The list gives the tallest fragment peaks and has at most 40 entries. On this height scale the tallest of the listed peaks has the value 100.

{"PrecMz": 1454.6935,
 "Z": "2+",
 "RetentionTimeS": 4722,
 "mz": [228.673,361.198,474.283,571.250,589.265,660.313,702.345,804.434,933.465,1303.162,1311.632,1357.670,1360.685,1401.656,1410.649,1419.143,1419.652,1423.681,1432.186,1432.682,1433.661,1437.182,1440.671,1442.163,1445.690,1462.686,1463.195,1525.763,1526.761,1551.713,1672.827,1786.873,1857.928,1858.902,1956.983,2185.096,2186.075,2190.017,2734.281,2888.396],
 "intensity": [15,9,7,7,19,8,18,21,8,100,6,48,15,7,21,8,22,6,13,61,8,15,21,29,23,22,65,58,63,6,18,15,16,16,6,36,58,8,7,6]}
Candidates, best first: unknown

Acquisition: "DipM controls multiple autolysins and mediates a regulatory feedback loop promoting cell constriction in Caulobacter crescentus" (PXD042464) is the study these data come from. The origin of the sample is Caulobacter vibrioides. The sample: strain: NA1000 derivative; material: cells; extract: anti-FLAG co-immunoprecipitation after formaldehyde crosslinking. Proteins were proteolysed with trypsin. Tandem mass spectra were obtained on Q Exactive Plus by means of HCD fragmentation.